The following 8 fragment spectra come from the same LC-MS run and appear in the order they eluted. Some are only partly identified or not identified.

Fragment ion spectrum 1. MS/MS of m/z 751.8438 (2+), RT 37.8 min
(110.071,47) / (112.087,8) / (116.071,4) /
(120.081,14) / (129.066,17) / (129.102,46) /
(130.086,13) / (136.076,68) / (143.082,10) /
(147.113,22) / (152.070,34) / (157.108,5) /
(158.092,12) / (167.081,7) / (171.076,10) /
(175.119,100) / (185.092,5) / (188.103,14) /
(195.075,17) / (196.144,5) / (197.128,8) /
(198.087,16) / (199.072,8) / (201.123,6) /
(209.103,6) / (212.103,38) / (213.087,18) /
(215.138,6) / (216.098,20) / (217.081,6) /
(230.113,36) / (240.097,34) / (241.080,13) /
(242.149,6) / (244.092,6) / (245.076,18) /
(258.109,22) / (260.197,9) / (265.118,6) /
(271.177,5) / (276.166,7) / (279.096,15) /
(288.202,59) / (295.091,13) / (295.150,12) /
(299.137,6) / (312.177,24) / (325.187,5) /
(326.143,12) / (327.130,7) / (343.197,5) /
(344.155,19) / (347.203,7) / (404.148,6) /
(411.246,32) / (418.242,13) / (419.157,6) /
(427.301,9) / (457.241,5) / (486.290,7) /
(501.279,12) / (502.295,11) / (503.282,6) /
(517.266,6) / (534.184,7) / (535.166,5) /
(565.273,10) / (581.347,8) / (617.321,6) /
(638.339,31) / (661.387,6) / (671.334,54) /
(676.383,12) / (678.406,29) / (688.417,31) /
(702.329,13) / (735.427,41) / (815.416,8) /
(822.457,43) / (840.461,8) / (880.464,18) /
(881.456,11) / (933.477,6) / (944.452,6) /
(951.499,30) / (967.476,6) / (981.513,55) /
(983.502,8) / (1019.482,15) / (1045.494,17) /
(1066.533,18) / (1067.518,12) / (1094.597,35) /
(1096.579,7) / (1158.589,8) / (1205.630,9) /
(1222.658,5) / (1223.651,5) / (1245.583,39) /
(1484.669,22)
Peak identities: nothing assigned
Peptide: none found

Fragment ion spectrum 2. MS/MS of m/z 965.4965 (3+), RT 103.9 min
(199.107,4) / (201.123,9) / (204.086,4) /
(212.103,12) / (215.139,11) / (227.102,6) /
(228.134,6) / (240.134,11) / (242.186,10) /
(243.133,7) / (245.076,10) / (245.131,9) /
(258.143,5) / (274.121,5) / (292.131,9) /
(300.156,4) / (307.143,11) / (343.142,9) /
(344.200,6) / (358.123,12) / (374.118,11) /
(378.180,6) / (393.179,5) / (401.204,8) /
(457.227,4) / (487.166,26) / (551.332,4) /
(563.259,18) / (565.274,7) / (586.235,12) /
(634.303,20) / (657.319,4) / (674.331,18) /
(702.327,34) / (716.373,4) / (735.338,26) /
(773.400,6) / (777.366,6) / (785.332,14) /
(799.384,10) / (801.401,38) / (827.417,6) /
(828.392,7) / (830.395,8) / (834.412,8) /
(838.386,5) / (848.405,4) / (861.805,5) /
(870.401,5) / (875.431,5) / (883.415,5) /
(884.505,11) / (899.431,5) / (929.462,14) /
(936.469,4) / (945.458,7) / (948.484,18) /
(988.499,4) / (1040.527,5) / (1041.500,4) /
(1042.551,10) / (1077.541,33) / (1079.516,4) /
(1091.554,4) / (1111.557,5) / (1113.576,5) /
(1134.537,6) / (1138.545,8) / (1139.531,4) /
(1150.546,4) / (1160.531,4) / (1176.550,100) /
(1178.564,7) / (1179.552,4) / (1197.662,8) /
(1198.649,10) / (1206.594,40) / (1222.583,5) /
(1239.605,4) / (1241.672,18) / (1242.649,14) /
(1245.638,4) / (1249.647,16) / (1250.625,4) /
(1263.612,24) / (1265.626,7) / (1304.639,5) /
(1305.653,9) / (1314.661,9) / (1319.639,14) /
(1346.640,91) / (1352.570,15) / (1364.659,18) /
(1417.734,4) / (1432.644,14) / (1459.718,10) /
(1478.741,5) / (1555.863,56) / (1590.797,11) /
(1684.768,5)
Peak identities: 307.143 [y2+] | 378.180 [y3+] | 563.259 [y5+] | 634.303 [y6+] | 735.338 [y7+] | 834.412 [y8+] | 1079.516 [y10+] | 1176.550 [y11+] | 1304.639 [y12+] | 1417.734 [y13+] | 565.274 [b5+] | 702.327 [b6+] | 801.401 [b7+] | 401.204 [b7++] | 1077.541 [b9+] | 1206.594 [b10+] | 1263.612 [b11+] | 1364.659 [b12+] | 1346.640 [b12-H2O+] | 1459.718 [b13-H2O+] | 1250.625 [b23-NH3++] | 773.400 [a7+] | 201.123 [int. VT] | 212.103 [int. PN] | 215.139 [int. TL] | 242.186 [int. LK] | 243.133 [int. LE] | 300.156 [int. LAD] | 343.142 [int. PNM]
Peptide: (cam)-ALADHHVYLEGTLLKPNMVTAGQAC(cam)K - 0.70; alternatively anything else - 0.30

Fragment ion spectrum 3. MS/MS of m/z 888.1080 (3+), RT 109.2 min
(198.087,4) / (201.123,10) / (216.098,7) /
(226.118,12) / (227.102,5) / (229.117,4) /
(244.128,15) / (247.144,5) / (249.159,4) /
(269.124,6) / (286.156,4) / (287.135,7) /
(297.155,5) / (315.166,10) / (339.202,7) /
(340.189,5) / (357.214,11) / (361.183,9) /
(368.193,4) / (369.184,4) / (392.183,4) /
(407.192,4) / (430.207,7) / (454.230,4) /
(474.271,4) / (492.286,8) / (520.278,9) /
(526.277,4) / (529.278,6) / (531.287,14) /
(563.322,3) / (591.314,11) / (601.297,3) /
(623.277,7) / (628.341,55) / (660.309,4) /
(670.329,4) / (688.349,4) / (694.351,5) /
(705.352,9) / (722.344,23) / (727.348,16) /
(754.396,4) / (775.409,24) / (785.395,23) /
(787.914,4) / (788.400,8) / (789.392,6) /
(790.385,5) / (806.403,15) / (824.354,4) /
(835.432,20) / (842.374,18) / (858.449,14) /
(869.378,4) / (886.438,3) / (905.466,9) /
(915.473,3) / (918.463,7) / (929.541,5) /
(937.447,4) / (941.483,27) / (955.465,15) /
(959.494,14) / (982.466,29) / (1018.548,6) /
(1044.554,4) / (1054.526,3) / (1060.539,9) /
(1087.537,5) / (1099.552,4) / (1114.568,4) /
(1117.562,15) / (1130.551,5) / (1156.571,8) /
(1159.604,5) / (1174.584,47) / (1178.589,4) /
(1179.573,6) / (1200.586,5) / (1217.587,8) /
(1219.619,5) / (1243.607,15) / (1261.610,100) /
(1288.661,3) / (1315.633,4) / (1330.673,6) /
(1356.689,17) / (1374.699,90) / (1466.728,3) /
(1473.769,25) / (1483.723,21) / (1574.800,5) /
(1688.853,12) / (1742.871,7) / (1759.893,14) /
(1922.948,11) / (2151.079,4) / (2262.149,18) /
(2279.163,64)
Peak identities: 526.277 [y5+] | 670.329 [y7+] | 727.348 [y8+] | 842.374 [y9+] | 955.465 [y10+] | 1054.526 [y11+] | 1315.633 [y13+] | 1483.723 [y15+] | 623.277 [b6+] | 722.344 [b7+] | 835.432 [b8+] | 982.466 [b9+] | 1178.589 [b11+] | 244.128 [y2-NH3+] | 824.354 [y9-H2O+] | 937.447 [y10-H2O+] | 1922.948 [y19-NH3+] | 918.463 [b9-CH4SO+] | 1688.853 [b16-H2O+] | 694.351 [a7+]
Peptide: LAGHEDVIM(ox)PVPAFNVIN(deam)GGSHAGNK isolated at M+1 - 0.90
Chemical formula: C116H181N33O37S
Theoretical neutral mass: 2660.3017 Da
Bond coverage: 12 of 25
Residues the ladder does not order: L1-D6, P10-V11, P12-A13, F14-N15, G20-S21, H22-K26

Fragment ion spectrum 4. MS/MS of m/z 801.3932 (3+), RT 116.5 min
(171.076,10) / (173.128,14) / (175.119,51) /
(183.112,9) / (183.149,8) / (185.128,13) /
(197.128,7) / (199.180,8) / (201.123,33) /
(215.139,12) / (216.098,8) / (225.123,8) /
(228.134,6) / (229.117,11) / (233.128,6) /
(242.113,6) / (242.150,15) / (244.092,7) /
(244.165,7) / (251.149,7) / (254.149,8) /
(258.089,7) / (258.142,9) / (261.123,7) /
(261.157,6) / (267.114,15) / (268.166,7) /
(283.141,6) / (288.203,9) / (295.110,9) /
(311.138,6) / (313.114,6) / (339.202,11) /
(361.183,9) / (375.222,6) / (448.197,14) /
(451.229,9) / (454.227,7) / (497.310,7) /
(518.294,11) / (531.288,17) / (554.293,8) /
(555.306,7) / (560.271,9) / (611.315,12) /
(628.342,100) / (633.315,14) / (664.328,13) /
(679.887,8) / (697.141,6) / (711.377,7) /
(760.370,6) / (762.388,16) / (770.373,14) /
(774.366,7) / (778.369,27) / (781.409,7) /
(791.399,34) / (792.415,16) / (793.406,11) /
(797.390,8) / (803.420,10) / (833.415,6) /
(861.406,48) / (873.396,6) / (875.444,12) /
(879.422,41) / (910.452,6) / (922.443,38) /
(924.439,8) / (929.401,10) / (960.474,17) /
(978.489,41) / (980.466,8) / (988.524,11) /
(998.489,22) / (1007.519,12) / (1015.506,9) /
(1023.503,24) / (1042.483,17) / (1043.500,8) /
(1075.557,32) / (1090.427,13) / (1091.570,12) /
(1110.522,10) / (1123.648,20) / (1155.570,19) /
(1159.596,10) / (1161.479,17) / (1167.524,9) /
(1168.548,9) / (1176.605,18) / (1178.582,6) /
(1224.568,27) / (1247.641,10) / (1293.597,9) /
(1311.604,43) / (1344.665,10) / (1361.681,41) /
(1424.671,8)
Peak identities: 175.119 [y1+] | 361.183 [y3+] | 531.288 [y5+] | 628.342 [y6+] | 791.399 [y7+] | 922.443 [y8+] | 1023.503 [y9+] | 1110.522 [y10+] | 1224.568 [y12+] | 1311.604 [y13+] | 1424.671 [y14+] | 762.388 [y15++] | 664.328 [b5+] | 778.369 [b6+] | 879.422 [b7+] | 978.489 [b8+] | 1091.570 [b9+] | 611.315 [y6-NH3+] | 774.366 [y7-NH3+] | 1293.597 [y13-H2O+] | 283.141 [b2-H2O+] | 560.271 [b4-NH3+] | 760.370 [b6-H2O+] | 861.406 [b7-H2O+] | 960.474 [b8-H2O+] | 1361.681 [b13-H2O+] | 797.390 [b15-H2O++] | 173.128 [int. TV-CO] | 183.112 [int. TV-H2O] | 185.128 [int. IA] | 201.123 [int. TV] | 216.098 [int. NT] | 229.117 [int. DL] | 233.128 [int. YP-CO] | 242.150 [int. GIA] | 258.142 [int. LSG] | 261.123 [int. YP] | 267.114 [int. MY-CO] | 268.166 [int. PGI] | 295.110 [int. MY] | 339.202 [int. PGIA] | 454.227 [int. PGIAD]
Peptide: (cam)-KDLYSNTVLSGGSTMYPGIADR - 0.75; alternatively anything else - 0.25

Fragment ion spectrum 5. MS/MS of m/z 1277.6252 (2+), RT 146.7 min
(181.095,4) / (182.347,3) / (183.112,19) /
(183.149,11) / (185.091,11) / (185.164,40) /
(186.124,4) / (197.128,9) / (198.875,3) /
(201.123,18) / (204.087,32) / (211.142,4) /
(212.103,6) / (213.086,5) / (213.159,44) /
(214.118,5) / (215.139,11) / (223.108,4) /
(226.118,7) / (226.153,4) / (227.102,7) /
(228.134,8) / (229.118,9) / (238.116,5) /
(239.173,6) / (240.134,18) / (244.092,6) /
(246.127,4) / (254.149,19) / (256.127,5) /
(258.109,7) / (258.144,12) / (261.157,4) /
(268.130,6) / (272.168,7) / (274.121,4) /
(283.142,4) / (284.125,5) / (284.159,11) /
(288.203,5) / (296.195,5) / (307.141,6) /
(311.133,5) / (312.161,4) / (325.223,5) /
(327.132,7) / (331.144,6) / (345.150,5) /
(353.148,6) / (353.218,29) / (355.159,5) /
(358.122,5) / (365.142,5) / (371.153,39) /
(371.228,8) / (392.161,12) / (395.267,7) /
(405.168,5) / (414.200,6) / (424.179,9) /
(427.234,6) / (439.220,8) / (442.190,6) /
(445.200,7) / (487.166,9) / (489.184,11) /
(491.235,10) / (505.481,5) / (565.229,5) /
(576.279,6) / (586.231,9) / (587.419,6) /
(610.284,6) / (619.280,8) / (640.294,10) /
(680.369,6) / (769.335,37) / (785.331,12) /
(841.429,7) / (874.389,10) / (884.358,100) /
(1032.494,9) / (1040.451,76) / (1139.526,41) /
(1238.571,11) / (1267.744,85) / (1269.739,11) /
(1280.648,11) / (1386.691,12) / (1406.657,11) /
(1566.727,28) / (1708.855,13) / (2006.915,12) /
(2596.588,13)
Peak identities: 439.220 [y3+] | 640.294 [y5+] | 769.335 [y6+] | 884.358 [y7+] | 1040.451 [y9+] | 1139.526 [y10+] | 1238.571 [y11+] | 213.159 [b2+] | 258.144 [y2-H2O+] | 395.267 [b4-H2O+] | 185.164 [a2+] | 238.116 [int. SAP-H2O] | 256.127 [int. SAP] | 258.109 [int. ADA] | 284.125 [int. DAP] | 355.159 [int. ADAP] | 371.153 [int. PSAD] | 392.161 [int. PM(ox)F] | 442.190 [int. PSADA] | 491.235 [int. PM(ox)FV]
Peptide: VIISAPSADAPM(ox)FVVGVN(deam)ENSYEK - 0.75; alternatively VIISAPSADAP(ox)MFVVGVN(deam)ENSYEK - 0.10; alternatively VIISAP(ox)SADAPMFVVGVN(deam)ENSYEK - 0.05
Same sequence; the site is what is uncertain.

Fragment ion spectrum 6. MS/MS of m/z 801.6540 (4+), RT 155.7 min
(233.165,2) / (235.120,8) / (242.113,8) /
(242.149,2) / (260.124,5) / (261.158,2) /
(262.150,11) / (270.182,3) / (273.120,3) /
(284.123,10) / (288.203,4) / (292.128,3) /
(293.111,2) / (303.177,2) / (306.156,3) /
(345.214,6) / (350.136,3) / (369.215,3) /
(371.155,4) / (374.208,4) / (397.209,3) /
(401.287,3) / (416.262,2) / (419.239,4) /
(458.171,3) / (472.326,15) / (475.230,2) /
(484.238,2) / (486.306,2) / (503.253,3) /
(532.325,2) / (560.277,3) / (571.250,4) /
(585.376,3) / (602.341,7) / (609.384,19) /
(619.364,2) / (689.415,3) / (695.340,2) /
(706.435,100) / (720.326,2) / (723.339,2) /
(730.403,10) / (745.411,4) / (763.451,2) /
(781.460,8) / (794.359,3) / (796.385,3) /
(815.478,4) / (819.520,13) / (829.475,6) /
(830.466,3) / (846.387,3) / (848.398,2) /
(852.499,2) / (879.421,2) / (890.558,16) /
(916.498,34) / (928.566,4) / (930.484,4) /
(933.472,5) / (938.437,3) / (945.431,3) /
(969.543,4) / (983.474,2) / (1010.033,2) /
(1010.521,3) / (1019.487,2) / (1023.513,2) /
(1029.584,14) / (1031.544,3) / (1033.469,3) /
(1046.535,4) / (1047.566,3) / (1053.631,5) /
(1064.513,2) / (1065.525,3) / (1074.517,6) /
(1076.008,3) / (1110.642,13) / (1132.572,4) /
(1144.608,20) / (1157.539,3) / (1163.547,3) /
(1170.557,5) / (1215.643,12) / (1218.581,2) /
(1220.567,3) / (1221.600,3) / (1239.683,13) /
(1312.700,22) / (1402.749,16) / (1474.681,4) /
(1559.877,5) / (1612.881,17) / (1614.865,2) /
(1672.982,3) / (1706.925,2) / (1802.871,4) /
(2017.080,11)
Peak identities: 288.203 [y2+] | 401.287 [y3+] | 472.326 [y4+] | 609.384 [y5+] | 706.435 [y6+] | 819.520 [y7+] | 890.558 [y8+] | 1053.631 [y9+] | 1110.642 [y10+] | 1239.683 [y11+] | 1402.749 [y12+] | 1612.881 [y14+] | 260.124 [b3+] | 1076.008 [b21++] | 1157.539 [b22++] | 689.415 [y6-NH3+] | 345.214 [y6-NH3++] | 242.113 [b3-H2O+] | 720.326 [b7-H2O+] | 235.120 [int. PH] | 270.182 [int. GIV] | 292.128 [int. GYA] | 293.111 [int. YE] | 306.156 [int. PHA] | 350.136 [int. YEG] | 374.208 [int. PIY] | 419.239 [int. ALPH] | 503.253 [int. PIYE] | 532.325 [int. PHAIL] | 723.339 [int. PIYEGY]
Peptide: TTGIVLDSGDGVTHTVPIYEGYALPHAILR with a calcium ion in place of two protons (+37.947 Da) (unlocalised) - 0.40; alternatively anything else - 0.60

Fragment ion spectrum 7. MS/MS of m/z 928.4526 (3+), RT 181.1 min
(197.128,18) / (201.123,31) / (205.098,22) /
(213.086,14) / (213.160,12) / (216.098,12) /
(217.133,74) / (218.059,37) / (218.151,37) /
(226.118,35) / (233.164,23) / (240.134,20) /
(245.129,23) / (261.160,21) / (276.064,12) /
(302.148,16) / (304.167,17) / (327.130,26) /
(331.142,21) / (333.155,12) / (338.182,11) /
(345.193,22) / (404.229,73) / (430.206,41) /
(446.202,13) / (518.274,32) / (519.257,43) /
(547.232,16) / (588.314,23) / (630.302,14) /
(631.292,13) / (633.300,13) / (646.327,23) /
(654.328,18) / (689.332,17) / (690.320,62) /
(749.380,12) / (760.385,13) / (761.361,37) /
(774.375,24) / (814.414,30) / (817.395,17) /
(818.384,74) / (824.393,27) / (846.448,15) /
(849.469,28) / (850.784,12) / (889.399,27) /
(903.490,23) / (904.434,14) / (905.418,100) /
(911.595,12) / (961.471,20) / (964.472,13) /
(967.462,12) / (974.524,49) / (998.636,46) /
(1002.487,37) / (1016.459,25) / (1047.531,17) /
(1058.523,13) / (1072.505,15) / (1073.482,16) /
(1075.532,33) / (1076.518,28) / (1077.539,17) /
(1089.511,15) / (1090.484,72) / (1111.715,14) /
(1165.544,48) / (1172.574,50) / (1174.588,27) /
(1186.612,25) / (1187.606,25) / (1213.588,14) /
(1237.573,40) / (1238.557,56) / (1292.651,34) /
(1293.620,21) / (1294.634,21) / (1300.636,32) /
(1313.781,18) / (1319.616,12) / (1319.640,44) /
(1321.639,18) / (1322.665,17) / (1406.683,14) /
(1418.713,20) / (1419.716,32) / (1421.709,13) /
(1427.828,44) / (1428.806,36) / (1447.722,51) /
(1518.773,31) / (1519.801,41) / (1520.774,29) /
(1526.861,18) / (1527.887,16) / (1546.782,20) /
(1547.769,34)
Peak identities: 218.151 [y2+] | 404.229 [y3+] | 519.257 [y4+] | 633.300 [y5+] | 690.320 [y6+] | 761.361 [y7+] | 818.384 [y8+] | 905.418 [y9+] | 1090.484 [y11+] | 1237.573 [y12+] | 226.118 [b3+] | 430.206 [b5+] | 974.524 [b9+] | 1186.612 [b11+] | 1300.636 [b12+] | 1447.722 [b13+] | 1546.782 [b14+] | 1047.531 [b20++] | 201.123 [y2-NH3+] | 1016.459 [y10-NH3+] | 1073.482 [y11-NH3+] | 1319.616 [y13-NH3+] | 654.328 [b7-NH3+] | 1419.716 [a13+] | 216.098 [int. SGA] | 302.148 [int. GPF] | 304.167 [int. VFG] | 327.130 [int. PDN] | 333.155 [int. FGQ] | 1187.606 [b11+ M+1]
Peptide: AGPFGQLFRPDNFVFGQSGAGNN(deam)WAK - 0.60; alternatively AGPFGQLFRPDNFVFGQSGAGN(deam)NWAK - 0.40
Same sequence; the site is what is uncertain.

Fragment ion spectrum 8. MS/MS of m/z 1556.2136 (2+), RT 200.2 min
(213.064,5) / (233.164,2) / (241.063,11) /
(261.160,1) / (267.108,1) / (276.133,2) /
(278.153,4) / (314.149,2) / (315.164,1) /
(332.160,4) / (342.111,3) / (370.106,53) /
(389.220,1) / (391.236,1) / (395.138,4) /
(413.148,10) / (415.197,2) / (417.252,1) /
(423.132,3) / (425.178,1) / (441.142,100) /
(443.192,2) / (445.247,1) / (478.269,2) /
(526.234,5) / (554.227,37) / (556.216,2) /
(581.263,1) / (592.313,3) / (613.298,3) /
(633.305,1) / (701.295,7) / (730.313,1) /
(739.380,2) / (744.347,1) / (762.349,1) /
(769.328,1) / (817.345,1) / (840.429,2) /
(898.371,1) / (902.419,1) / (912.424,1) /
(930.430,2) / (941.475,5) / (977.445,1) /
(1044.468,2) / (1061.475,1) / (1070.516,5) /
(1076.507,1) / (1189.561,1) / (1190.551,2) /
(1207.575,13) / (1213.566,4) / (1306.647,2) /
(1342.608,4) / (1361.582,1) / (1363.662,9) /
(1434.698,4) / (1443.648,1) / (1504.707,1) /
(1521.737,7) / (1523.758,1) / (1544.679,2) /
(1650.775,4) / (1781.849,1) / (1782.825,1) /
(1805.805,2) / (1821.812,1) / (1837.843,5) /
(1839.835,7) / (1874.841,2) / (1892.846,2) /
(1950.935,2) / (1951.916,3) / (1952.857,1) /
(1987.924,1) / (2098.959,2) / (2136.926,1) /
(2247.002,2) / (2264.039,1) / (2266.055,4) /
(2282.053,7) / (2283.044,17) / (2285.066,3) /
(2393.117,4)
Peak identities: 278.153 [y2+] | 391.236 [y3+] | 478.269 [y4+] | 592.313 [y5+] | 739.380 [y6+] | 840.429 [y7+] | 941.475 [y8+] | 1070.516 [y9+] | 1207.575 [y10+] | 1306.647 [y11+] | 1363.662 [y12+] | 1434.698 [y13+] | 1521.737 [y14+] | 1650.775 [y15+] | 1951.916 [y18+] | 241.063 [b2+] | 370.106 [b3+] | 441.142 [b4+] | 554.227 [b5+] | 701.295 [b6+] | 1189.561 [y10-H2O+] | 1190.551 [y10-NH3+] | 1504.707 [y14-NH3+] | 1821.812 [y17-NH3+] | 2266.055 [y21-NH3+] | 2393.117 [y22-H2O+] | 423.132 [b4-H2O+] | 1443.648 [b13-H2O+] | 342.111 [a3+] | 413.148 [a4+] | 526.234 [a5+] | 233.164 [int. LF-CO] | 261.160 [int. LF] | 267.108 [int. HE] | 276.133 [int. FQ] | 314.149 [int. PSF-H2O] | 315.164 [int. NSI] | 332.160 [int. PSF] | 389.220 [int. LFQ] | 445.247 [int. PSFL] | 633.305 [int. PSFLGM]
Peptide: C(pyrocam)PEALFQPSFLGMESAGVHETTFNSIMK - 0.70; alternatively anything else - 0.30

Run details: The biological material was derived from Schistosoma mansoni. The proteins had been digested by trypsin.